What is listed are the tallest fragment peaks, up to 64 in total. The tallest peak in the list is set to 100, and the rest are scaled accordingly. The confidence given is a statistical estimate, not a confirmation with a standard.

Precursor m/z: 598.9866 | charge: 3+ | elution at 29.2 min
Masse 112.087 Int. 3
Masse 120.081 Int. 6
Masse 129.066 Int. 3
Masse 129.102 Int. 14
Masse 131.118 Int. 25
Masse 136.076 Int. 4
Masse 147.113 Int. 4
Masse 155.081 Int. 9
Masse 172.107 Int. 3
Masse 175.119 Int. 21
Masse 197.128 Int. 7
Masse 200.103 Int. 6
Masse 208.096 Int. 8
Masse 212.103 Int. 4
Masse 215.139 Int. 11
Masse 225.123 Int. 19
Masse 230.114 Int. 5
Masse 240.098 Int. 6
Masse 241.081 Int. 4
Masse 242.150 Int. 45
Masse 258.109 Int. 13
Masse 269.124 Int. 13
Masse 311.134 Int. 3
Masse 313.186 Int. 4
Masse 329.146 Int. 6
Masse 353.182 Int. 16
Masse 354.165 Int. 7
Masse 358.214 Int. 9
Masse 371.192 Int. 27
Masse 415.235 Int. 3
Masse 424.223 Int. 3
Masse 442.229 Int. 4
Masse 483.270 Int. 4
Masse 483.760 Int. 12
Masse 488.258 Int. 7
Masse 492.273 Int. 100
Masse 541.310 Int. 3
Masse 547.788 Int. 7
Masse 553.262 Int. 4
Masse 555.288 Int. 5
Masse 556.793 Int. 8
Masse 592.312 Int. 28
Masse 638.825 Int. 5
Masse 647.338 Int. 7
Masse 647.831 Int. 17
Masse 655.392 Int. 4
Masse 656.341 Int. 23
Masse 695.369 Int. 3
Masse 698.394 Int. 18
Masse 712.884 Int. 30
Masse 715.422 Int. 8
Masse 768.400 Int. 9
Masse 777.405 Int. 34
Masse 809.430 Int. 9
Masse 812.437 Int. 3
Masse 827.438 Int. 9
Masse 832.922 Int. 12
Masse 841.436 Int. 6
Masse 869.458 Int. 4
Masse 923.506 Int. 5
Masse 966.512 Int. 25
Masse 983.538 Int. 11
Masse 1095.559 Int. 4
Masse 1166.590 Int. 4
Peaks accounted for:
ion	m/z
y1+	175.119
y6+	715.422
y6++	358.214
y7++	415.235
y9+	983.538
y9++	492.273
y10++	556.793
y11++	592.312
y12++	656.341
y13++	712.884
y14++	777.405
y15++	841.436
b2+	242.150
b3+	371.192
y4-NH3+	488.258
y6-NH3+	698.394
y7-NH3+	812.437
y8-NH3+	869.458
y9-NH3+	966.512
y9-H2O++	483.270
y9-NH3++	483.760
y10-NH3+	1095.559
y10-H2O++	547.788
y11-NH3+	1166.590
y12-H2O++	647.338
y12-NH3++	647.831
y14-H2O++	768.400
y15-NH3++	832.922
b2-NH3+	225.123
b3-H2O+	353.182
b3-NH3+	354.165
internal PG	155.081
internal QA-CO	172.107
internal QA	200.103
internal NP	212.103
internal QE-CO	230.114
internal QE-H2O	240.098
internal QE	258.109
internal PGN	269.124
internal QAE-H2O	311.134
internal LQA	313.186
internal QAE	329.146
internal ELQA	442.229
internal PLSSR	541.310
imm R-NH3	112.087
Best candidate: IQELQAEPGNPLSSRR
P(correct): 99%
Other candidates: none
Theoretical neutral mass: 1793.9384 Da
Precursor mass error: -0.2 ppm
Cleavages seen: 10 of 15
Precursor neutral mass: 1793.938 Da

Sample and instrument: Ion dissociation was performed by HCD. The peptides are synthetic standards.